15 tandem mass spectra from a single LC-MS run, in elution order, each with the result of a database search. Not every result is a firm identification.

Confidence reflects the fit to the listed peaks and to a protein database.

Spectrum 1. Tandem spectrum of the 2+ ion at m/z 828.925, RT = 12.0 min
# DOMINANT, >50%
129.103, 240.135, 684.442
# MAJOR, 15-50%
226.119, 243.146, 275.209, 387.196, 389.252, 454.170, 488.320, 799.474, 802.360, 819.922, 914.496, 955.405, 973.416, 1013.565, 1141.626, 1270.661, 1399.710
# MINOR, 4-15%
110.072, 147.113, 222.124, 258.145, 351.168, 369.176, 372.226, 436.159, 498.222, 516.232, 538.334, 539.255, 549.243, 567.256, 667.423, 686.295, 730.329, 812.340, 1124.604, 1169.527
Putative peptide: EKEEQVDDPVVNKK
Match confidence: 0.99
Other candidates: none
Intensity explained: 76%
Bonds covered: 11 of 13
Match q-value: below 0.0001
Observed mass: 1655.835 Da
Peak identities: 684.442: y6, 129.103: y1-H2O, 240.135: b2-H2O, 389.252: y3, 914.496: y8, 973.416: b8, 488.320: y4, 1013.565: y9, 819.922: precursor-H2O 2+, 243.146: int. NK, 799.474: y7, 1270.661: y11, 275.209: y2, 1399.710: y12, 1141.626: y10, 955.405: b8-H2O, 369.176: b3-H2O, 258.145: b2, 147.113: y1, 372.226: y3-NH3, 498.222: b4-H2O, 538.334: int. PVVNK, 1124.604: y10-NH3, 1169.527: b10, 516.232: b4

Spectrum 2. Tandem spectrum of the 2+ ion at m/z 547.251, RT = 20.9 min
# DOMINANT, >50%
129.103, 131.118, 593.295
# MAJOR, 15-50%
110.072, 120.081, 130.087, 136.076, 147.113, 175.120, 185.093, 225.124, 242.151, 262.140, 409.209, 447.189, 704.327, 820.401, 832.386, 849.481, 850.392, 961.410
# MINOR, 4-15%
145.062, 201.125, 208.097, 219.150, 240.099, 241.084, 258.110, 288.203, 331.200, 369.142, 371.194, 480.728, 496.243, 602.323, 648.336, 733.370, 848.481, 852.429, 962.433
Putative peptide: SGESMENALR
Match confidence: 0.90
Other candidates: none
Intensity explained: 10%
Bonds covered: 6 of 9
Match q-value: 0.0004
Observed mass: 1092.487 Da
Peak identities: 175.120: y1, 820.401: y7, 602.323: y5, 288.203: y2, 145.062: b2, 733.370: y6
Apparently also in the isolation window: LQEQPSFDK [z=2] - 147.113: y1, 242.151: b2, 262.140: y2, 371.194: b3, 409.209: y3, 496.243: y4, 593.295: y5, 850.392: y7

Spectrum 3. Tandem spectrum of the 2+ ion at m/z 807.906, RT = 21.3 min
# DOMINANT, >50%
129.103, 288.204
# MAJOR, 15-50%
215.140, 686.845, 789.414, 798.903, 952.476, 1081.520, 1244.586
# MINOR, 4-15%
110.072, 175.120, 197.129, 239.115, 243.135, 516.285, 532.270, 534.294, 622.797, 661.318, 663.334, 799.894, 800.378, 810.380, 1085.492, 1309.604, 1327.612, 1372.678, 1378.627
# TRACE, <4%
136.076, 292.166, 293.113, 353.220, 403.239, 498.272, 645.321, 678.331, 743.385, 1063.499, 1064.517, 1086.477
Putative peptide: EIKYEYKEEDLR
Match confidence: 0.99
Other candidates: none
Intensity explained: 68%
Bonds covered: 10 of 11
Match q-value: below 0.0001
Observed mass: 1613.797 Da
Peak identities: 288.204: y2, 1244.586: y9, 1081.520: y8, 952.476: y7, 215.140: a2, 798.903: precursor-H2O 2+, 686.845: y10 2+, 789.414: y6, 175.120: y1, 516.285: b4-H2O, 661.318: y5, 1372.678: y10, 534.294: b4, 1327.612: b10, 532.270: y4, 1309.604: b10-H2O, 663.334: b5, 622.797: y9 2+, 243.135: b2, 743.385: y11 2+, 645.321: b5-H2O, 292.166: int. KY, 353.220: b3-H2O, 136.076: imm Y, 293.113: int. YE, 678.331: y10-NH3 2+

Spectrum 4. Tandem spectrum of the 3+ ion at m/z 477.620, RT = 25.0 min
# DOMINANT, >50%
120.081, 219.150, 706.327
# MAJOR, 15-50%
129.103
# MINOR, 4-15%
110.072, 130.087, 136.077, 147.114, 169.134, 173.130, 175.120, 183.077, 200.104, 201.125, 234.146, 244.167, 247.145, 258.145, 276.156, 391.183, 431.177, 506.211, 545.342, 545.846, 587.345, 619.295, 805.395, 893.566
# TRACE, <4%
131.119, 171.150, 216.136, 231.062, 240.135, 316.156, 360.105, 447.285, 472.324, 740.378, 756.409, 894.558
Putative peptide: AQAAPVPRPVPLSK
Match confidence: 0.90
Other candidates: none
Intensity explained: 17%
Bonds covered: 5 of 13
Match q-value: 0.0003
Observed mass: 1429.838 Da
Peak identities: 129.103: y1-H2O, 147.114: y1, 130.087: y1-NH3, 200.104: b2, 893.566: y8, 545.846: y10 2+ 13C, 234.146: y2, 545.342: y10 2+, 183.077: b2-NH3, 216.136: y2-H2O, 447.285: y8 2+

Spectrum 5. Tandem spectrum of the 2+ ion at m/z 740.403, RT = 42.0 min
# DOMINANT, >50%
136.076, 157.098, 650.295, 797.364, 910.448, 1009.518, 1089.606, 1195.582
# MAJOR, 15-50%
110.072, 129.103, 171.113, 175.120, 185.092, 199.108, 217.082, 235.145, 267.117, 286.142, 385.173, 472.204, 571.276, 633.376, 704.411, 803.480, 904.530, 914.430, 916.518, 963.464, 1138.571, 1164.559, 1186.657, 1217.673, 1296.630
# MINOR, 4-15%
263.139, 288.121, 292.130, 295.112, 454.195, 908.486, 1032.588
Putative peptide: VYQGQTVAPITFR
Match confidence: 0.99
Other candidates: none
Intensity explained: 29%
Bonds covered: 8 of 12
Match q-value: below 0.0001
Observed mass: 1478.791 Da
Peak identities: 1089.606: y10, 136.076: imm Y, 704.411: y6, 175.120: y1, 904.530: y8, 633.376: y5, 235.145: a2, 803.480: y7, 1217.673: y11, 263.139: b2, 1032.588: y9

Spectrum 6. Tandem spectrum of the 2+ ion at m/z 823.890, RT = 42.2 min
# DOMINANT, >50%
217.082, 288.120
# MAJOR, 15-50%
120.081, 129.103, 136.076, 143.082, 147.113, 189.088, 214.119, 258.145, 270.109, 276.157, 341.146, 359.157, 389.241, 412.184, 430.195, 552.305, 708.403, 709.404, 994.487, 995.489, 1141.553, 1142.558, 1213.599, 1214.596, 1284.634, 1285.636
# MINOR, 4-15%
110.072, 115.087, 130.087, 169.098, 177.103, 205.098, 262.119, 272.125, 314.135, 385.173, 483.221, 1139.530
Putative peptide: GFGFVTM(+15.99)STVQEAEK
Match confidence: 0.90
Other candidates: none
Intensity explained: 20%
Bonds covered: 5 of 14
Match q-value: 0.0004
Taxon: Triticum aestivum
Observed mass: 1645.765 Da
Peak identities: 120.081: imm F, 129.103: y1-H2O, 147.113: y1, 258.145: y2-H2O, 276.157: y2, 130.087: y1-NH3, 262.119: b3, 205.098: b2, 177.103: a2, 1139.530: y10

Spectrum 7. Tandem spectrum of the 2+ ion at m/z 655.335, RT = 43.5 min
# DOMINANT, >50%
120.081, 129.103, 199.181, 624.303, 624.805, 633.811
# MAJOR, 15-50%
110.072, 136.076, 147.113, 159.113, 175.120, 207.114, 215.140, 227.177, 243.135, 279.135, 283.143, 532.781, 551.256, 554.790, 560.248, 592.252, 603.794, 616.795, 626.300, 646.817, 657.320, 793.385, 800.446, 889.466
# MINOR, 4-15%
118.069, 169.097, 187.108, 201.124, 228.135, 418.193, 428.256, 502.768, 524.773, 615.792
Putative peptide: VSSFSEIENLGK
Match confidence: 0.90
Other candidates: none
Intensity explained: 23%
Bonds covered: 3 of 11
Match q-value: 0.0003
Observed mass: 1308.655 Da
Peak identities: 120.081: imm F, 129.103: y1-H2O, 646.817: precursor-NH3 2+, 159.113: a2, 889.466: y8, 147.113: y1, 187.108: b2, 169.097: b2-H2O

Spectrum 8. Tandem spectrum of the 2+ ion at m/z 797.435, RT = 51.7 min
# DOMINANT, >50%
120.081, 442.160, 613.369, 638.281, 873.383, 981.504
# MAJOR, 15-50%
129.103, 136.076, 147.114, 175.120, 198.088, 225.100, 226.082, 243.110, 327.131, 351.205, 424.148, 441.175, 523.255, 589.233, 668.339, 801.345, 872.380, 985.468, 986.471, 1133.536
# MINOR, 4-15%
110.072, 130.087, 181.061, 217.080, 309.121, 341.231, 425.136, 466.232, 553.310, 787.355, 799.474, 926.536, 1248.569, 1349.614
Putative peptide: ALRPDDVVDPLLDR
Match confidence: 0.90
Other candidates: none
Intensity explained: 24%
Bonds covered: 5 of 13
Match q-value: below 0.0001
Observed mass: 1592.855 Da
Peak identities: 613.369: y5, 981.504: b9, 175.120: y1, 668.339: b6, 553.310: b5, 341.231: b3, 926.536: y8

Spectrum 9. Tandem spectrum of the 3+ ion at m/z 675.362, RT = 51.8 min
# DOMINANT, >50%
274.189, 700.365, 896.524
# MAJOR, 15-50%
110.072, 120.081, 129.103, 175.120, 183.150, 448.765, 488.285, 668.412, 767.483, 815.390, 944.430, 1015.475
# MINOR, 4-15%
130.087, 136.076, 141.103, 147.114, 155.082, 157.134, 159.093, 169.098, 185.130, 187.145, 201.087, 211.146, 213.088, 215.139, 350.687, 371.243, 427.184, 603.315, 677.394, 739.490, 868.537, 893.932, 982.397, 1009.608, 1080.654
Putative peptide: TIRPSLVELAEDPDVDVR
Match confidence: 0.99
Other candidates: none
Intensity explained: 75%
Bonds covered: 13 of 17
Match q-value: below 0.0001
Observed mass: 2023.064 Da
Peak identities: 896.524: b8, 700.365: y6, 274.189: y2, 668.412: b6, 767.483: b7, 944.430: y8, 1015.475: y9, 815.390: y7, 488.285: y4, 175.120: y1, 448.765: b8 2+, 350.687: y6 2+, 1009.608: b9, 603.315: y5, 739.490: a7, 215.139: b2, 427.184: int. DPDV, 187.145: a2, 201.087: int. AE, 213.088: int. DP, 157.134: int. LA-CO, 371.243: b3, 185.130: int. LA, 1080.654: b10

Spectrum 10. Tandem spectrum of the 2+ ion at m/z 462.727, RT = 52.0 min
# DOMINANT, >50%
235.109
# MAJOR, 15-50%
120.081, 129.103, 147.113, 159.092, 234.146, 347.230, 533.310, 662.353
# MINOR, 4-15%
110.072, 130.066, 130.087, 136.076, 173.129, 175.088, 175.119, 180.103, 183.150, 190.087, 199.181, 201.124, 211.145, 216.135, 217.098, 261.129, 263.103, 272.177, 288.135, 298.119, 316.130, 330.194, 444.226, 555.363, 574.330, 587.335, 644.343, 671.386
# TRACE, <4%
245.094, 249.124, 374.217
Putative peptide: DFEWLSK
Match confidence: 0.99
Other candidates: none
Intensity explained: 73%
Bonds covered: 5 of 6
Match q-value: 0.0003
Observed mass: 923.439 Da
Peak identities: 235.109: a2, 120.081: imm F, 234.146: y2, 662.353: y5, 147.113: y1, 129.103: y1-H2O, 347.230: y3, 533.310: y4, 159.092: imm W, 316.130: int. EW, 644.343: y5-H2O, 263.103: b2, 130.087: y1-NH3, 298.119: int. EW-H2O, 216.135: y2-H2O, 288.135: int. EW-CO, 173.129: int. LS-CO, 201.124: int. LS, 245.094: b2-H2O

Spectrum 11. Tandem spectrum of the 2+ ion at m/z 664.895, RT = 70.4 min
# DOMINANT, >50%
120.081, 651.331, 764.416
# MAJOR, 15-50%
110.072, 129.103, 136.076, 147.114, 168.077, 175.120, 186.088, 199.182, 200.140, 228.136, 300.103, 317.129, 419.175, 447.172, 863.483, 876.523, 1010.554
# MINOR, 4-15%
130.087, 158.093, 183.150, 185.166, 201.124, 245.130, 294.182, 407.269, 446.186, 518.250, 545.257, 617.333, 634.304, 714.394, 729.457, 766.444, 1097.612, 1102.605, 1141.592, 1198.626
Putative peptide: EPLIFEVQLLK
Match confidence: 0.90
Other candidates: none
Intensity explained: 21%
Bonds covered: 3 of 10
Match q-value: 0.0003
Observed mass: 1327.775 Da
Peak identities: 120.081: imm F, 876.523: y7, 129.103: y1-H2O, 147.114: y1, 130.087: y1-NH3, 729.457: y6
Apparently also in the isolation window: QGMFVIPFMTR [z=2] - 175.120: y1, 186.088: b2, 317.129: b3, 651.331: y5, 764.416: y6, 863.483: y7, 1010.554: y8, 1141.592: y9

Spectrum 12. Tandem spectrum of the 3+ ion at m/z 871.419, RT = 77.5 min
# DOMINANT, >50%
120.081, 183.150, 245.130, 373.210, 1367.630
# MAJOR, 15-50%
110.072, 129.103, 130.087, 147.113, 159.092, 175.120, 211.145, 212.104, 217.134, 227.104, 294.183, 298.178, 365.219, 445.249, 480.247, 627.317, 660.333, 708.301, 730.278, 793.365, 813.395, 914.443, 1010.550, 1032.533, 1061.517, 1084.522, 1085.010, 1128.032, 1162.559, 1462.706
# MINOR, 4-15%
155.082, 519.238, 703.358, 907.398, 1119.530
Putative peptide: FPISPDQDHINSVTFTWFDAFK
Match confidence: 0.99
Other candidates: none
Intensity explained: 64%
Bonds covered: 14 of 21
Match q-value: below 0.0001
Observed mass: 2611.235 Da
Peak identities: 120.081: imm F, 183.150: int. PI-CO, 245.130: b2, 147.113: y1, 217.134: a2, 110.072: imm H, 211.145: int. PI, 1162.559: y9, 159.092: imm W, 129.103: y1-H2O, 298.178: int. PIS, 294.183: y2, 1128.032: y19 2+, 627.317: y5, 365.219: y3, 1462.706: y12, 130.087: y1-NH3, 914.443: y7, 813.395: y6, 1084.522: y18 2+, 480.247: y4, 1061.517: y8, 445.249: b4, 519.238: b9 2+

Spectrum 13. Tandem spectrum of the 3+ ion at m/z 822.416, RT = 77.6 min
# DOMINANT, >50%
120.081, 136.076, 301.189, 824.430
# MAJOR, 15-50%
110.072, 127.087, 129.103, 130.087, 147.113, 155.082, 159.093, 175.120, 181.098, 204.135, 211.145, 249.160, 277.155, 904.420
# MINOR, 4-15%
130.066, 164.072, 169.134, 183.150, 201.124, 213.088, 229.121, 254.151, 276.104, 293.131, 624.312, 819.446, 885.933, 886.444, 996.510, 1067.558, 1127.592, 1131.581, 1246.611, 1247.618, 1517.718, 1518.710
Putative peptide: YLATVFPGVPDHWYPADLFTR
Match confidence: 0.90
Other candidates: none
Intensity explained: 40%
Bonds covered: 4 of 20
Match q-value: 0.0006
Observed mass: 2464.226 Da
Peak identities: 136.076: imm Y, 120.081: imm F, 110.072: imm H, 159.093: imm W, 175.120: y1, 249.160: a2, 277.155: b2, 1518.710: y12 13C, 254.151: int. PGV, 885.933: y15 2+, 1517.718: y12

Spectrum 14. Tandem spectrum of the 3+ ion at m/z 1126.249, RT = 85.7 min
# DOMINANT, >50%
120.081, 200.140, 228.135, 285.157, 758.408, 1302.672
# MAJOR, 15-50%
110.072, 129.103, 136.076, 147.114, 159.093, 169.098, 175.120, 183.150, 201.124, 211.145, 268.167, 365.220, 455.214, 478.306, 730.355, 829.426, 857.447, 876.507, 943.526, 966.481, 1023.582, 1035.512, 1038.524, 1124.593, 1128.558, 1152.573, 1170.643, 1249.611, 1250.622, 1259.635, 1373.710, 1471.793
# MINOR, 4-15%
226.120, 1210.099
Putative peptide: NLGLSFQVVDDILDFTQSAEQLGKPAGSDLAK
Match confidence: 0.90
Other candidates: none
Intensity explained: 51%
Bonds covered: 10 of 31
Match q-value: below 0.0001
Observed mass: 3375.725 Da
Peak identities: 228.135: b2, 758.408: y8, 285.157: b3, 120.081: imm F, 200.140: a2, 943.526: y10, 129.103: y1-H2O, 1259.635: y24 2+, 147.114: y1, 1152.573: y22 2+, 1250.622: y24-H2O 2+, 169.098: int. PA, 1038.524: y20 2+, 1471.793: y15, 201.124: y2-NH3, 226.120: int. PAG, 1210.099: y23 2+

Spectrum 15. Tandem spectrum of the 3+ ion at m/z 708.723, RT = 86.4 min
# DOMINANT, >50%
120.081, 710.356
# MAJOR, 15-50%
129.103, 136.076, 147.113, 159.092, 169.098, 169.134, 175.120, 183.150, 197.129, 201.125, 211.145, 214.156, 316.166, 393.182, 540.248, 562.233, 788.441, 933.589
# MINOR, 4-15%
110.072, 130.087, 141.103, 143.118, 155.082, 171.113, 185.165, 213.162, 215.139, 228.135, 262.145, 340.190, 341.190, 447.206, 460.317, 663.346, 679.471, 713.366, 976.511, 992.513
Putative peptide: QIFQNVQM(+15.99)SVNFLVSLLK
Match confidence: 0.60
Other candidates: none
Observed mass: 2123.147 Da
Peak identities: 120.081: imm F, 129.103: y1-H2O, 147.113: y1, 214.156: a2, 933.589: y8, 130.087: y1-NH3, 713.366: b6-NH3, 460.317: y4

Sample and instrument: enzyme=trypsin. MS/MS fragmentation: HCD.